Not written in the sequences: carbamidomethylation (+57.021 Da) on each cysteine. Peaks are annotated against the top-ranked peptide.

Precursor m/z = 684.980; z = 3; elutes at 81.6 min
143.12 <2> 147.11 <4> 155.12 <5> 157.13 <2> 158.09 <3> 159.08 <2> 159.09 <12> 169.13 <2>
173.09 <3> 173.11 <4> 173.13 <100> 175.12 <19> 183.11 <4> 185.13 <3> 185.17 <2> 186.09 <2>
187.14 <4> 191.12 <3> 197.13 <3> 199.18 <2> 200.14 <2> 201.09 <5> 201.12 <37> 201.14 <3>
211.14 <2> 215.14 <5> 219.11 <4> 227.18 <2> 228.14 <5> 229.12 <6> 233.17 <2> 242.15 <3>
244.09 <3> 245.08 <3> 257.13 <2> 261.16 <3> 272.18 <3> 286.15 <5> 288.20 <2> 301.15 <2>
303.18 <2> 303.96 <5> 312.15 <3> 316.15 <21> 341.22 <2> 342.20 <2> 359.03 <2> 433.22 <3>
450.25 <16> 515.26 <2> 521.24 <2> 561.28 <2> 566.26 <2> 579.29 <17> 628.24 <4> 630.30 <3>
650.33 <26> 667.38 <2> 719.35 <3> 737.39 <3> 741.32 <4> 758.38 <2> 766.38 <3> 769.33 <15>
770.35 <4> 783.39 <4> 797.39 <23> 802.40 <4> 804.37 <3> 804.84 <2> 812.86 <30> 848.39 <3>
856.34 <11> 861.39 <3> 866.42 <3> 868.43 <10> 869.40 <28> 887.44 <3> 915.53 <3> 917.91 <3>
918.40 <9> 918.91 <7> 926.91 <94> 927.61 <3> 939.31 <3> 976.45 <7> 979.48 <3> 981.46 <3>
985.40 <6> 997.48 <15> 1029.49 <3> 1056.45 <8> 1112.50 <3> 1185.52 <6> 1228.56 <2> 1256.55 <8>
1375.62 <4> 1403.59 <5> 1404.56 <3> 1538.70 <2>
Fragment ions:
mz,ion
158.09,y1-NH3
173.09,int. EA-CO
173.13,a2
175.12,y1
183.11,b2-H2O
186.09,int. GQ
191.12,int. AF-CO
201.09,int. EA
201.12,b2
219.11,int. AF
229.12,int. DL
257.13,int. GQA
286.15,y2-NH3
303.18,y2
316.15,b3
433.22,y3-NH3
450.25,y3
561.28,y4-H2O
579.29,y4
650.33,y5
769.33,y13^2
797.39,y6
812.86,y14^2
868.43,y7
869.40,y15^2
917.91,y16-H2O^2
918.40,y16-NH3^2
926.91,y16^2
976.45,y17^2
997.48,y8
1056.45,b10
1185.52,b11
1256.55,b12
Sequence: TVDLSGQAFDEAFAEFQR and a sodium ion in place of a proton (+21.982 Da), position not fixed by the fragments [probable]
Protein: Myomesin-1 (Myom1, Q62234) | Position in protein: 1525-1542

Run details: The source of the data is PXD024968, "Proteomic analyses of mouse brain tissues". organism=Mus musculus. The proteins had been digested by trypsin. Run on Q Exactive HF, fragmented with HCD.